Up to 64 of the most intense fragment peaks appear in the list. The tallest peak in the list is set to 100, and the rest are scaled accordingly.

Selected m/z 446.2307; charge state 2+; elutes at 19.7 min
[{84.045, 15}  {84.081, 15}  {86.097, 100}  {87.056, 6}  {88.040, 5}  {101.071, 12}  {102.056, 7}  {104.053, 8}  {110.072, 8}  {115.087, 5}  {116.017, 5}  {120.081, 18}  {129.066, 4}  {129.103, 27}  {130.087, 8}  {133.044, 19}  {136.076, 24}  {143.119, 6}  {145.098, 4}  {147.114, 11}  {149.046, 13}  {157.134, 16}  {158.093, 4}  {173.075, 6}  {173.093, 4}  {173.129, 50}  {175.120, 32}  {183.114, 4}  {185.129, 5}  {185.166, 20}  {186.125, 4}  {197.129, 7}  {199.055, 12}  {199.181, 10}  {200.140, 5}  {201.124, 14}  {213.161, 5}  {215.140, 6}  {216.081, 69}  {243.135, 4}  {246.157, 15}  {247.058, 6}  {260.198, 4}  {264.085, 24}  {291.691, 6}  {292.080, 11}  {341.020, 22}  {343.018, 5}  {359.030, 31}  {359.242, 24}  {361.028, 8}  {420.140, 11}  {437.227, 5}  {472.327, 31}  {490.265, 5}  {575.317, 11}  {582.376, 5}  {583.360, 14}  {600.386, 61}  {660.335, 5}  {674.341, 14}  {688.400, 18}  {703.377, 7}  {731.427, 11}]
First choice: C[Carbamidomethyl]MQILAR - 0.99
Modified residues: carbamidomethylation on C1; Elemental formula: C36H66N12O10S2; Monoisotopic mass: 890.4466 Da; Intensity explained: 42%; Cleavages seen: 6 of 6; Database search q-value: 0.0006; Measured neutral mass: 890.447 Da; Order not shown by the fragments: none
Ions assigned:
[{84.045, 15} [imm. Q-NH3]  {84.081, 15} [unassigned]  {86.097, 100} [imm. L/I]  {87.056, 6} [unassigned]  {88.040, 5} [unassigned]  {101.071, 12} [imm. Q]  {102.056, 7} [unassigned]  {104.053, 8} [imm. M]  {110.072, 8} [unassigned]  {115.087, 5} [unassigned]  {116.017, 5} [unassigned]  {120.081, 18} [unassigned]  {129.066, 4} [unassigned]  {129.103, 27} [unassigned]  {130.087, 8} [unassigned]  {133.044, 19} [a1]  {136.076, 24} [unassigned]  {143.119, 6} [unassigned]  {145.098, 4} [unassigned]  {147.114, 11} [unassigned]  {149.046, 13} [unassigned]  {157.134, 16} [unassigned]  {158.093, 4} [y1-NH3]  {173.075, 6} [unassigned]  {173.093, 4} [unassigned]  {173.129, 50} [unassigned]  {175.120, 32} [y1]  {183.114, 4} [unassigned]  {185.129, 5} [unassigned]  {185.166, 20} [unassigned]  {186.125, 4} [unassigned]  {197.129, 7} [unassigned]  {199.055, 12} [unassigned]  {199.181, 10} [unassigned]  {200.140, 5} [unassigned]  {201.124, 14} [unassigned]  {213.161, 5} [unassigned]  {215.140, 6} [unassigned]  {216.081, 69} [unassigned]  {243.135, 4} [unassigned]  {246.157, 15} [y2]  {247.058, 6} [unassigned]  {260.198, 4} [unassigned]  {264.085, 24} [a2]  {291.691, 6} [unassigned]  {292.080, 11} [b2]  {341.020, 22} [unassigned]  {343.018, 5} [unassigned]  {359.030, 31} [unassigned]  {359.242, 24} [y3]  {361.028, 8} [unassigned]  {420.140, 11} [b3]  {437.227, 5} [prec-H2O^2+]  {472.327, 31} [y4]  {490.265, 5} [unassigned]  {575.317, 11} [unassigned]  {582.376, 5} [unassigned]  {583.360, 14} [y5-NH3]  {600.386, 61} [y5]  {660.335, 5} [unassigned]  {674.341, 14} [unassigned]  {688.400, 18} [unassigned]  {703.377, 7} [unassigned]  {731.427, 11} [y6]]

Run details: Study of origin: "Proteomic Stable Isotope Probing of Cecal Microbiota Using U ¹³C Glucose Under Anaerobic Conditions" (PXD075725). Recorded for this sample: organism: mouse cecal microbiota; treatment: 100% U-13C glucose labelling; medium: deoxygenated M9 medium with 0.3 g/L sodium thioglycolate; setting: anaerobic incubation. The sample was digested using trypsin. Instrument used: Orbitrap Fusion Lumos. Fragmentation used: HCD.